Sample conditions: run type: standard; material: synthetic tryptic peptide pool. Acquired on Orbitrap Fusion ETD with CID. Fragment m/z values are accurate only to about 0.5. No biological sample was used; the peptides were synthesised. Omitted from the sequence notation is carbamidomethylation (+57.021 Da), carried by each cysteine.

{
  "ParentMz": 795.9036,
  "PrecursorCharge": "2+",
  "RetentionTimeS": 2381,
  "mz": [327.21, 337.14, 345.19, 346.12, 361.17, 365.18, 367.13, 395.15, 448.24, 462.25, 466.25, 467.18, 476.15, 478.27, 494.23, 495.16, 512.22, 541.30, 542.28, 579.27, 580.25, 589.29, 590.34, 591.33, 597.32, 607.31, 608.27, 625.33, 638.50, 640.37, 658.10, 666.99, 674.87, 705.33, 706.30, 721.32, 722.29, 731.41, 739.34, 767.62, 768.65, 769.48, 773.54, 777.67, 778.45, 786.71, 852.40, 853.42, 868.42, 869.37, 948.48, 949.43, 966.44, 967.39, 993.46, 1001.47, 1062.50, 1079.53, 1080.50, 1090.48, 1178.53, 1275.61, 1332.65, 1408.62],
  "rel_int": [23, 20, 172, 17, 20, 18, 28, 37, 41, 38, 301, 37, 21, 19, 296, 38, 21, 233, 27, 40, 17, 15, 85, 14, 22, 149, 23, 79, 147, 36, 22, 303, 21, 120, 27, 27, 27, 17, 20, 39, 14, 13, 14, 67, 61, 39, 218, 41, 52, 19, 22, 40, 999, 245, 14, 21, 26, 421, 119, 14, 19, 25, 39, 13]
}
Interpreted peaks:
y3 361.17
b4-H2O 395.15
y4 462.25
b5-H2O 494.23
b5 512.22
y6 590.34
y6 isotope 591.33
a6 597.32
b6-H2O 607.31
b6 625.33
y12++ 638.50
y13++ 666.99
y7 705.33
y7 isotope 706.30
b7-H2O 721.32
b7 739.34
y8 852.40
y8 isotope 853.42
b8-H2O 868.42
y9-H2O 948.48
y9-NH3 949.43
y9 966.44
y9 isotope 967.39
b9 1001.47
y10-NH3 1062.50
y10 1079.53
y10 isotope 1080.50
y12 1275.61
y13 1332.65
Suggested sequence: EEGPVINFDGATTLK [confident, 99%]
Formula: C70H111N17O25; Calculated monoisotopic mass: 1589.7937 Da; Bond coverage: 9 of 14; Neutral mass: 1589.793 Da; Specificity: one end was not made by the enzyme; Order taken from the database: P4-V5, G10-A11, T13-K15